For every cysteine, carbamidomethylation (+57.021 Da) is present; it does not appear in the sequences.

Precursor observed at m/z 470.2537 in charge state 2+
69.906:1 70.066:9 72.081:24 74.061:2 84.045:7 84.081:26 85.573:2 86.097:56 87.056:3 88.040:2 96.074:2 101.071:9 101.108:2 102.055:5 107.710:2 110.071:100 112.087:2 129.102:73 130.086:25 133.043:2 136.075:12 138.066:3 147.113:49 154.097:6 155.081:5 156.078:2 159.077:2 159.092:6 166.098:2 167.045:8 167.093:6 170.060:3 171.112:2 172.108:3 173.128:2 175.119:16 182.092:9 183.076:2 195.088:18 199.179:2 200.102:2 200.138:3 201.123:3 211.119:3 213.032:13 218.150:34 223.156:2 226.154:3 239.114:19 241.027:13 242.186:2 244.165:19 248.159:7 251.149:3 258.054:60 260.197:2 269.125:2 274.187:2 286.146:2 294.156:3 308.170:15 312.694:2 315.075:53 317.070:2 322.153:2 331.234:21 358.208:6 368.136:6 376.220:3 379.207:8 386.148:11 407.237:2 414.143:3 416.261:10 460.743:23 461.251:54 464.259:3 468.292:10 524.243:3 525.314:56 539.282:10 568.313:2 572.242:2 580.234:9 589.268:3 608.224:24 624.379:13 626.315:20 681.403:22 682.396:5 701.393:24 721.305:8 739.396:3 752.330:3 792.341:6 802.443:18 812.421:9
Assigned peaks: [(147.113, "y1 +K"), (248.159, "y2 +T"), (376.220, "y3 +Q"), (539.282, "y4 +Y"), (626.315, "y5 +S"), (739.396, "y6 +L"), (200.102, "b2 +QA"), (129.102, "y1-18"), (130.086, "y1-17"), (358.208, "y3-18"), (182.092, "b2-18"), (183.076, "b2-17"), (101.071, "a1"), (172.108, "a2"), (460.743, "parent-18^2"), (74.061, "imm. T"), (84.045, "imm. Q-17"), (84.081, "imm. K-17"), (86.097, "imm. L/I"), (101.108, "imm. K"), (136.075, "imm. Y")]
Candidate peptides:
#1 QALSYQTK via the M+1 peak | 0.90
Molecular formula: C41H67N11O14; Measured neutral mass: 938.493 Da (M+1 peak)
Probable second peptide in the scan: HTGLDIQR (2+, m/z 470.25): y1 175.119, b2 239.114, y3 416.261, b5 524.243, y6 701.393, y7 802.443

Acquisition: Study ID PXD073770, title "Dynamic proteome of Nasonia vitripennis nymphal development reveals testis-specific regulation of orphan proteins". The material is from Nasonia vitripennis. Digestion of the proteins employed trypsin. Which instrument? Q Exactive HF.